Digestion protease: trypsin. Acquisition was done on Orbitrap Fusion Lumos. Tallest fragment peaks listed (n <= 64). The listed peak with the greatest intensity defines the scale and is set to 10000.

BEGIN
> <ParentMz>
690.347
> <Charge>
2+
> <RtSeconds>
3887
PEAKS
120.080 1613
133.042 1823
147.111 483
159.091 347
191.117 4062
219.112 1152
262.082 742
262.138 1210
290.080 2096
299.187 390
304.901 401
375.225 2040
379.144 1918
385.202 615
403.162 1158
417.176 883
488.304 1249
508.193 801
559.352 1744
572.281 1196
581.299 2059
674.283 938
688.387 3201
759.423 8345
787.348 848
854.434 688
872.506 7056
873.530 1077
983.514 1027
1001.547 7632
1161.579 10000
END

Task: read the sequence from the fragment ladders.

With a charge of 2+, the precursor at m/z 690.347 amounts to 1378.679 Da as a neutral molecule.

Starting from water plus a proton (19.018), the y series reads from the C-terminus:
y1 147.111: +128.093 = K
y2 262.138: +115.027 = D
y3 375.225: +113.087 = L/I
y4 488.304: +113.079 = L/I
y5 559.352: +71.048 = A
y6 688.387: +129.035 = E
y7 759.423: +71.036 = A
y8 872.506: +113.083 = L/I
y9 1001.547: +129.041 = E
y10 1161.579: +160.032 = C(+57.02)
From: last y ion; to: whole peptide (MH+); difference: 218.11 = a gap consistent with A + F

b ladder, starting at 1.007 for a proton, read from the N-terminus:
b2 219.112: +218.105 = a gap consistent with A + F
b3 379.144: +160.032 = C(+57.02)
b4 508.193: +129.049 = E

Sequence with mass gaps: <gap 218.105>C[Carbamidomethyl]ELAEALLDK. Read L as L or I.

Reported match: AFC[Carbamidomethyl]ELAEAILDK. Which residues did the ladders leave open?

The gap of 218.105 is AF, calculated 218.106.
The whole peptide comes to 1378.680 Da, against 1378.679 measured.

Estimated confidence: firm
Interpreted peaks: y10 = 1161.58, y7 = 759.42, y9 = 1001.55, y8 = 872.51, a2 = 191.12, y6 = 688.39, int C[Carbamidomethyl]E = 290.08, y10^2+ = 581.30, y3 = 375.23, b3 = 379.14, imm. C(cam) = 133.04, y5 = 559.35, imm. F = 120.08, y4 = 488.30, y2 = 262.14, y10-H2O^2+ = 572.28, int C[Carbamidomethyl]EL = 403.16, b2 = 219.11, b6-H2O = 674.28, b4 = 508.19, y1 = 147.11